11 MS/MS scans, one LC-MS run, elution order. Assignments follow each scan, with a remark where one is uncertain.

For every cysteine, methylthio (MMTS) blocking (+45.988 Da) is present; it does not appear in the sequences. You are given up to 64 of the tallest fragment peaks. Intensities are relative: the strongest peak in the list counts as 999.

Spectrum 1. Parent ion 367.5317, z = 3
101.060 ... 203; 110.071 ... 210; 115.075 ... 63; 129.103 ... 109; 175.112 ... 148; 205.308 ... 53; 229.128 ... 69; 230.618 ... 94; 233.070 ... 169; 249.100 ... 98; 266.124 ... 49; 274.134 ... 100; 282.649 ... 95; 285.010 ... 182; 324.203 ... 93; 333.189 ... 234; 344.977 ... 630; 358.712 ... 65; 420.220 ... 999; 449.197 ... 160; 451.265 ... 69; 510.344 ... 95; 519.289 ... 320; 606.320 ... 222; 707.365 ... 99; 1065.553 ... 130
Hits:
#1 KQHTSVSSAR (prob. 0.99)
Modified residues: none; Order taken from the database: K1-H3, S8-R10
Peaks accounted for:
101.060 ... 203 ?; 110.071 ... 210 immonium H; 115.075 ... 63 ?; 129.103 ... 109 ?; 175.112 ... 148 ?; 205.308 ... 53 ?; 229.128 ... 69 y2-NH3+; 230.618 ... 94 ?; 233.070 ... 169 ?; 249.100 ... 98 ?; 266.124 ... 49 int QH; 274.134 ... 100 ?; 282.649 ... 95 b5-H2O++; 285.010 ... 182 ?; 324.203 ... 93 ?; 333.189 ... 234 y3+; 344.977 ... 630 ?; 358.712 ... 65 ?; 420.220 ... 999 y4+; 449.197 ... 160 ?; 451.265 ... 69 ?; 510.344 ... 95 ?; 519.289 ... 320 y5+; 606.320 ... 222 y6+; 707.365 ... 99 y7+; 1065.553 ... 130 ?

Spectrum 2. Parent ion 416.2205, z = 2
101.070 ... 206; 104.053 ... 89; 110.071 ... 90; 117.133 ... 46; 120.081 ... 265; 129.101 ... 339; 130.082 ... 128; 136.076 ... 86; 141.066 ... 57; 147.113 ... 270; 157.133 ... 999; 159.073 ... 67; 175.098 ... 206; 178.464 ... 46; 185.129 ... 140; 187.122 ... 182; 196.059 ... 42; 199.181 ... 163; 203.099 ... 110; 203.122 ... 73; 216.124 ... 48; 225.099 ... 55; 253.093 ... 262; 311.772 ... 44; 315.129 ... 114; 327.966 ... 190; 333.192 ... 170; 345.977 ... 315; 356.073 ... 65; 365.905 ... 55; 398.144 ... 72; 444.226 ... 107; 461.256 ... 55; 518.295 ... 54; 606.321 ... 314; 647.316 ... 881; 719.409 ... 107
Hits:
#1 ALGEQWK (prob. 0.75)
Peaks accounted for:
101.070 ... 206 immonium Q; 104.053 ... 89 ?; 110.071 ... 90 ?; 117.133 ... 46 ?; 120.081 ... 265 ?; 129.101 ... 339 y1-H2O+; 130.082 ... 128 ?; 136.076 ... 86 ?; 141.066 ... 57 ?; 147.113 ... 270 y1+; 157.133 ... 999 a2+; 159.073 ... 67 ?; 175.098 ... 206 ?; 178.464 ... 46 ?; 185.129 ... 140 b2+; 187.122 ... 182 ?; 196.059 ... 42 ?; 199.181 ... 163 ?; 203.099 ... 110 ?; 203.122 ... 73 ?; 216.124 ... 48 ?; 225.099 ... 55 ?; 253.093 ... 262 ?; 311.772 ... 44 ?; 315.129 ... 114 int GEQ; 327.966 ... 190 ?; 333.192 ... 170 y2+; 345.977 ... 315 ?; 356.073 ... 65 ?; 365.905 ... 55 ?; 398.144 ... 72 ?; 444.226 ... 107 y3-NH3+; 461.256 ... 55 y3+; 518.295 ... 54 ?; 606.321 ... 314 ?; 647.316 ... 881 y5+; 719.409 ... 107 ?

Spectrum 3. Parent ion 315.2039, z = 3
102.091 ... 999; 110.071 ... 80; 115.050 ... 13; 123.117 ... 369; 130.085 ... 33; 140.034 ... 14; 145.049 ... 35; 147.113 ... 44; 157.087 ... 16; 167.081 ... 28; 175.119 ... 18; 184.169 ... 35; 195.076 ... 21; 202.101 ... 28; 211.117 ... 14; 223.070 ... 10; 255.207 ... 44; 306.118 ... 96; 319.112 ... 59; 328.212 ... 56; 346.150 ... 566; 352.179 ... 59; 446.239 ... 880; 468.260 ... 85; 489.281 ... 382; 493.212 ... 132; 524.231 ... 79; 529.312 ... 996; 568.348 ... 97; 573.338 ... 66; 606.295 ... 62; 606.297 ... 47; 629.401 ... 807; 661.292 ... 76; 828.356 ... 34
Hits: none found

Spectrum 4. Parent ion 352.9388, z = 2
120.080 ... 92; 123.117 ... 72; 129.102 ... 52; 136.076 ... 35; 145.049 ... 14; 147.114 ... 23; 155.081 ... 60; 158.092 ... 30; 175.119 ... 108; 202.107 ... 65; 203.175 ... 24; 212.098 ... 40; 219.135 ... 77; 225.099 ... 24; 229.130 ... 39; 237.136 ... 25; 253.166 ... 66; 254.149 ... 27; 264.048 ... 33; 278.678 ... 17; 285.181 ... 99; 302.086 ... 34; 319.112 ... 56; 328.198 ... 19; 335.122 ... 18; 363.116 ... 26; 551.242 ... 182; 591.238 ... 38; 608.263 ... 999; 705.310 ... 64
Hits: unknown

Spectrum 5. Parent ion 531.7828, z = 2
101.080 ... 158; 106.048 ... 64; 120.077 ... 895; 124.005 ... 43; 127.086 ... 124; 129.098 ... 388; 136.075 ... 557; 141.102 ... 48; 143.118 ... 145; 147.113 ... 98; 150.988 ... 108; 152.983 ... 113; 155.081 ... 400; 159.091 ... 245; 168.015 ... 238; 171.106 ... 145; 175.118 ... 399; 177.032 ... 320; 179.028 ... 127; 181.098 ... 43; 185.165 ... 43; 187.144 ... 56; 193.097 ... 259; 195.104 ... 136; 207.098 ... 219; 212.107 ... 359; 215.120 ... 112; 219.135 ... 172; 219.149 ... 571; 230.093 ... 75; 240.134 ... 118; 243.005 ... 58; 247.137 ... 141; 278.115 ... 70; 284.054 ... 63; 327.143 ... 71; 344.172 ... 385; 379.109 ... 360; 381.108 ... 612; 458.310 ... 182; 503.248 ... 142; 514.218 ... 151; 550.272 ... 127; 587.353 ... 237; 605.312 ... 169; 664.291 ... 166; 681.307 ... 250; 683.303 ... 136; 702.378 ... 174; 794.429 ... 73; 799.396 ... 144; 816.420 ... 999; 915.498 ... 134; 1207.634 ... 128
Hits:
#1 FVNDEGLIR (prob. 0.98)
Modified residues: none; Order taken from the database: G6-I8
Peaks accounted for:
101.080 ... 158 ?; 106.048 ... 64 ?; 120.077 ... 895 ?; 124.005 ... 43 ?; 127.086 ... 124 ?; 129.098 ... 388 ?; 136.075 ... 557 ?; 141.102 ... 48 ?; 143.118 ... 145 ?; 147.113 ... 98 ?; 150.988 ... 108 ?; 152.983 ... 113 ?; 155.081 ... 400 ?; 159.091 ... 245 ?; 168.015 ... 238 ?; 171.106 ... 145 ?; 175.118 ... 399 y1+; 177.032 ... 320 ?; 179.028 ... 127 ?; 181.098 ... 43 ?; 185.165 ... 43 ?; 187.144 ... 56 ?; 193.097 ... 259 ?; 195.104 ... 136 ?; 207.098 ... 219 ?; 212.107 ... 359 ?; 215.120 ... 112 ?; 219.135 ... 172 ?; 219.149 ... 571 a2+; 230.093 ... 75 ?; 240.134 ... 118 ?; 243.005 ... 58 ?; 247.137 ... 141 ?; 278.115 ... 70 ?; 284.054 ... 63 ?; 327.143 ... 71 ?; 344.172 ... 385 ?; 379.109 ... 360 ?; 381.108 ... 612 ?; 458.310 ... 182 y4+; 503.248 ... 142 ?; 514.218 ... 151 ?; 550.272 ... 127 ?; 587.353 ... 237 y5+; 605.312 ... 169 ?; 664.291 ... 166 ?; 681.307 ... 250 ?; 683.303 ... 136 ?; 702.378 ... 174 y6+; 794.429 ... 73 ?; 799.396 ... 144 y7-NH3+; 816.420 ... 999 y7+; 915.498 ... 134 y8+; 1207.634 ... 128 ?

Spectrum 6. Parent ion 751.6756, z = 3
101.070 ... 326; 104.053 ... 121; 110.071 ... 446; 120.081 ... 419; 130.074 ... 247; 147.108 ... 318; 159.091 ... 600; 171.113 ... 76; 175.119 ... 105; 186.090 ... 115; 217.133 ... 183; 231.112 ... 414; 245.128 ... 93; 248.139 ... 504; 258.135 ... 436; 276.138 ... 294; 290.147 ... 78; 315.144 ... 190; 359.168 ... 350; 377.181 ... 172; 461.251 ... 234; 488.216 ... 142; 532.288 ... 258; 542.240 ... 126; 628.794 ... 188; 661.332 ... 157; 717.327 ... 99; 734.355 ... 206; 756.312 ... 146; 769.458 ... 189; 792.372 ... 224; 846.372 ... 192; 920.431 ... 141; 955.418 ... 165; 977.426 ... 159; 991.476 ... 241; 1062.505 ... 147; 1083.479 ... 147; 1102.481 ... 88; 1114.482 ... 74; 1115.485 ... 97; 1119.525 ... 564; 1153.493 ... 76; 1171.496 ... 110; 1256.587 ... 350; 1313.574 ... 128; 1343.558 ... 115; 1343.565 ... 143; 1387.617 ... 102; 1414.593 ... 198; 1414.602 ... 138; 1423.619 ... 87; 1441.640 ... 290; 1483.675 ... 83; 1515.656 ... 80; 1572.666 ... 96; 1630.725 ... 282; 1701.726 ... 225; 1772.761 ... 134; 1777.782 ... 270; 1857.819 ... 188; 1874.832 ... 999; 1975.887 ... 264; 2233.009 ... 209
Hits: no peptide assigned

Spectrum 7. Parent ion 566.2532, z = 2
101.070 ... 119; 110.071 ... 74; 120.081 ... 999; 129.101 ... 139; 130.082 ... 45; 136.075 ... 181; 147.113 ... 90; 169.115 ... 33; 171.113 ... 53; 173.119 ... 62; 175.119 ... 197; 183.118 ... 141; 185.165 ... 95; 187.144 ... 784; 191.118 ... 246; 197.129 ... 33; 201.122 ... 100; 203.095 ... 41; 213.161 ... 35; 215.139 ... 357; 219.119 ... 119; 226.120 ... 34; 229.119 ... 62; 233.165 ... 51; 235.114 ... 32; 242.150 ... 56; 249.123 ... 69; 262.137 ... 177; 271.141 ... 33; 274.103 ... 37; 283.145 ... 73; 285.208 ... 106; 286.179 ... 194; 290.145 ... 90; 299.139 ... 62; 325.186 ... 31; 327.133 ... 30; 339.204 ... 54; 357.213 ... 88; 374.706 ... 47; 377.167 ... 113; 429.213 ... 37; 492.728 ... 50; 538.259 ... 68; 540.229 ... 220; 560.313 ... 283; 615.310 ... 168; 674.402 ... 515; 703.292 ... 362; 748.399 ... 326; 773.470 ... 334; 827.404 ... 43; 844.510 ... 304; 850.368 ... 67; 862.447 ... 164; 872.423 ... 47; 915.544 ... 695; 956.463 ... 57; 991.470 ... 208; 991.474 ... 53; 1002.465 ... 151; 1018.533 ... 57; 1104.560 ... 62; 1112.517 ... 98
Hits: not identified

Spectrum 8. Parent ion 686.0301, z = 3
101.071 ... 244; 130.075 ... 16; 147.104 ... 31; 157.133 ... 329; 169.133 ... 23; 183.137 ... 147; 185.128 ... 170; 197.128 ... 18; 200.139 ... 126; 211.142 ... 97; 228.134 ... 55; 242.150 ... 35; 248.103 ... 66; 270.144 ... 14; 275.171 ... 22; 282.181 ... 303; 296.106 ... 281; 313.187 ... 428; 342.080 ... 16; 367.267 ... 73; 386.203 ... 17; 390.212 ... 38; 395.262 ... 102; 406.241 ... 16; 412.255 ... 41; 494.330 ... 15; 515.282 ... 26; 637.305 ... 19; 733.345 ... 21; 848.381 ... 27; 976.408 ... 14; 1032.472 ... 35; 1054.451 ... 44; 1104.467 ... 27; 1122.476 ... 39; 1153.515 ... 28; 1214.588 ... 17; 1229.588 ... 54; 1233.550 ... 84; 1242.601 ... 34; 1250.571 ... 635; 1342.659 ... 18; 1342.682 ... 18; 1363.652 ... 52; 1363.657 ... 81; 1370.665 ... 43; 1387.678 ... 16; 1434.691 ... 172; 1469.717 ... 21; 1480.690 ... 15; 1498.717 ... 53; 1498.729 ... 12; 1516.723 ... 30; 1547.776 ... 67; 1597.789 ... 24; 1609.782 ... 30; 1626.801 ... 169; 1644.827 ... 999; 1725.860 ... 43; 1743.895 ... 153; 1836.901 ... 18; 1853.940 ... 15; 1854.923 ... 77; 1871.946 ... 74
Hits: none found

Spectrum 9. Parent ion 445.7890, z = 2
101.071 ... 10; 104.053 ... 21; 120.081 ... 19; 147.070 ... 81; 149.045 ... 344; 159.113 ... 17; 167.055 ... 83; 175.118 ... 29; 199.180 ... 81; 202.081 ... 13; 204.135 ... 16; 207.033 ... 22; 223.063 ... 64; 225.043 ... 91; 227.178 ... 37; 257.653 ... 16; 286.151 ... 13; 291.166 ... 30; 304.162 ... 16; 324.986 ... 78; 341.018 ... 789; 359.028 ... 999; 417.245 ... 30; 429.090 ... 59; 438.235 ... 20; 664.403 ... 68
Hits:
#1 LILLFSGK (prob. 0.70)
Peaks accounted for:
101.071 ... 10 ?; 104.053 ... 21 ?; 120.081 ... 19 immonium F; 147.070 ... 81 ?; 149.045 ... 344 ?; 159.113 ... 17 ?; 167.055 ... 83 ?; 175.118 ... 29 ?; 199.180 ... 81 a2+; 202.081 ... 13 ?; 204.135 ... 16 y2+; 207.033 ... 22 ?; 223.063 ... 64 ?; 225.043 ... 91 ?; 227.178 ... 37 b2+; 257.653 ... 16 ?; 286.151 ... 13 ?; 291.166 ... 30 y3+; 304.162 ... 16 ?; 324.986 ... 78 ?; 341.018 ... 789 ?; 359.028 ... 999 ?; 417.245 ... 30 ?; 429.090 ... 59 ?; 438.235 ... 20 y4+; 664.403 ... 68 y6+

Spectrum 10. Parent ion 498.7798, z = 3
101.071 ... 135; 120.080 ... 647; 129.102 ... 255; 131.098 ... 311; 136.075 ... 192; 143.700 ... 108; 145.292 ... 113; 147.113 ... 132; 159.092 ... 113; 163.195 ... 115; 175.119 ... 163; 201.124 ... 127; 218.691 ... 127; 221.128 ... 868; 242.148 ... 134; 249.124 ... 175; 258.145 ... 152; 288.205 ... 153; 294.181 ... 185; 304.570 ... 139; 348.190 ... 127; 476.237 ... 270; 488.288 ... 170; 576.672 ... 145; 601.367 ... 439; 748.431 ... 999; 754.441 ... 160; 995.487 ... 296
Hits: not identified

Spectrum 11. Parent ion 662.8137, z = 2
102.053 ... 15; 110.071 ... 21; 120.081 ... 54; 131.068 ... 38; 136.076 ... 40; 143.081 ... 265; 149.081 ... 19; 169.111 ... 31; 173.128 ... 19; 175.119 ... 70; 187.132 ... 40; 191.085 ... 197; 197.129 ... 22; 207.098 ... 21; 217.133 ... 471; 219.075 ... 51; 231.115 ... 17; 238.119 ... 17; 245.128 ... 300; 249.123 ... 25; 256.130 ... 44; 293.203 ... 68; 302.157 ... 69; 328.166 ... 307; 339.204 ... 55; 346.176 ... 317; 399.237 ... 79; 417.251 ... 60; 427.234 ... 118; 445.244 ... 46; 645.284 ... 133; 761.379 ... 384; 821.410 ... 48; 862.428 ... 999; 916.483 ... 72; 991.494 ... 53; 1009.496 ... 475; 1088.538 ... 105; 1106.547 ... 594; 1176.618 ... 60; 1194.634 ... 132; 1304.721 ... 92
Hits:
#1 SMPFTVPLQCR (prob. 0.95)
Modified residues: only the fixed ones; Order taken from the database: S1-M2, V6-C10
Peaks accounted for:
102.053 ... 15 ?; 110.071 ... 21 ?; 120.081 ... 54 immonium F; 131.068 ... 38 ?; 136.076 ... 40 ?; 143.081 ... 265 ?; 149.081 ... 19 ?; 169.111 ... 31 ?; 173.128 ... 19 ?; 175.119 ... 70 y1+; 187.132 ... 40 ?; 191.085 ... 197 a2+; 197.129 ... 22 int VP; 207.098 ... 21 ?; 217.133 ... 471 int PF-CO; 219.075 ... 51 ?; 231.115 ... 17 int FT-H2O; 238.119 ... 17 ?; 245.128 ... 300 int PF; 249.123 ... 25 int FT; 256.130 ... 44 ?; 293.203 ... 68 ?; 302.157 ... 69 ?; 328.166 ... 307 int PFT-H2O; 339.204 ... 55 int PLQ; 346.176 ... 317 int PFT; 399.237 ... 79 ?; 417.251 ... 60 ?; 427.234 ... 118 ?; 445.244 ... 46 int PFTV; 645.284 ... 133 y5-NH3+; 761.379 ... 384 y6+; 821.410 ... 48 ?; 862.428 ... 999 y7+; 916.483 ... 72 ?; 991.494 ... 53 ?; 1009.496 ... 475 y8+; 1088.538 ... 105 y9-H2O+; 1106.547 ... 594 y9+; 1176.618 ... 60 ?; 1194.634 ... 132 ?; 1304.721 ... 92 ?

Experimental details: The origin of the sample is Acipenser baerii. Comparative proteomic study of eggs and ovarian fluid collected from the same five hormonally stimulated Siberian sturgeon females in the spawning season. The aim was to characterise the protein composition of both materials and identify differentially abundant proteins and their functions. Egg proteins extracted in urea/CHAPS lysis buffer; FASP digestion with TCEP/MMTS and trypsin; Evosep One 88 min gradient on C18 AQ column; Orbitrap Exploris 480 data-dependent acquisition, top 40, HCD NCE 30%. Proteolytic enzyme: trypsin. Which instrument? Orbitrap Exploris 480.